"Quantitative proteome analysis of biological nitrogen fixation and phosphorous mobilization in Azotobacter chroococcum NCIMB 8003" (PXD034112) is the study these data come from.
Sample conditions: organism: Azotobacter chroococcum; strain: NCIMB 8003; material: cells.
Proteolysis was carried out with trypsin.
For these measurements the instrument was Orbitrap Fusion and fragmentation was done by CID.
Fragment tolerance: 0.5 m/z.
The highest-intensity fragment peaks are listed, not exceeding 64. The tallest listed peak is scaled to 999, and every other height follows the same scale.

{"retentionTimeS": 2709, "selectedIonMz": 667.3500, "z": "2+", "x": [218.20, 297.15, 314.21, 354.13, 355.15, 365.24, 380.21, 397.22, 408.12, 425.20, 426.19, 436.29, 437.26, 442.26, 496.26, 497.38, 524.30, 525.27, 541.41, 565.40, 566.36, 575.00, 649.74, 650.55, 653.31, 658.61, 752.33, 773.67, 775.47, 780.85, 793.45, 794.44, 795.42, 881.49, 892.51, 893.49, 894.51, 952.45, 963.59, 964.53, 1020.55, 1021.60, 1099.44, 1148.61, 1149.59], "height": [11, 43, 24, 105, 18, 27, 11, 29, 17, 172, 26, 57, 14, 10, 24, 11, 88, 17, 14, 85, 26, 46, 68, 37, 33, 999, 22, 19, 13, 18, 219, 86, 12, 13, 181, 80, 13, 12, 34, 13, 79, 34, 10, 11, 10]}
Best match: QGQGAVEVEAFAK 99%
Modifications: none
Chemical formula: C58H92N16O20
Peptide ends: one end was not made by the enzyme
Order not shown by the fragments: Q1-G2, E7-V8, A12-K13
Fragment ions: {"218.20": "y2+", "297.15": "b3-NH3+", "314.21": "b3+", "354.13": "b4-NH3+", "355.15": "b4-NH3+ isotope", "365.24": "y3+", "397.22": "y7++", "425.20": "b5-NH3+", "426.19": "b5-NH3+ isotope", "436.29": "y4+", "437.26": "y4+ isotope", "442.26": "b5+", "524.30": "b6-NH3+", "525.27": "b6-NH3+ isotope", "565.40": "y5+", "566.36": "y5+ isotope", "575.00": "y11++", "653.31": "b7-NH3+", "658.61": "prec-H2O++", "752.33": "b8-NH3+", "793.45": "y7+", "794.44": "y7+ isotope", "892.51": "y8+", "893.49": "y8+ isotope", "963.59": "y9+", "964.53": "y9+ isotope", "1020.55": "y10+", "1021.60": "y10+ isotope"}